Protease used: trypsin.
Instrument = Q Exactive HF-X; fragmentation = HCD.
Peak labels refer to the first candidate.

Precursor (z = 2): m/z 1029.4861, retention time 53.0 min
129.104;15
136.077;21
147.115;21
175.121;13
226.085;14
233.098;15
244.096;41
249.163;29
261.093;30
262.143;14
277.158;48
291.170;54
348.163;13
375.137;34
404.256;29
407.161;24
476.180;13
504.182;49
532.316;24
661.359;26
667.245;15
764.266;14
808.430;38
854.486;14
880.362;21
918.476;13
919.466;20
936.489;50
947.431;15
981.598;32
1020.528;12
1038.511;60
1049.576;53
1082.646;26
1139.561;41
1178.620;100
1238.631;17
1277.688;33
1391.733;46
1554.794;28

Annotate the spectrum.
129.10 [y1-H2O], 136.08 [Y immonium], 147.12 [y1], 226.09 [internal EN-H2O], 233.10 [a2], 244.10 [internal EN], 261.09 [b2], 291.17 [y3], 375.14 [b3], 404.26 [y4], 407.16 [internal NEY], 504.18 [b4], 532.32 [y5], 661.36 [y6], 667.25 [b5], 764.27 [b6-NH3], 808.43 [y7], 880.36 [b7], 918.48 [y8-H2O], 919.47 [y8-NH3], 936.49 [y8], 1049.58 [y9], 1178.62 [y10], 1277.69 [y11], 1391.73 [y12], 1554.79 [y13]

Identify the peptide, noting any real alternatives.
1. MENEYNVEIQFEQIGSK 0.90

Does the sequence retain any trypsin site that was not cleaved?
No, none.

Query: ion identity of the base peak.
That's y10 at m/z 1178.620, in other words the last 10 residues (EIQFEQIGSK), charge 1+.

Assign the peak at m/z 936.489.
m/z 936.489: y8, the last 8 residues (QFEQIGSK), charge 1+.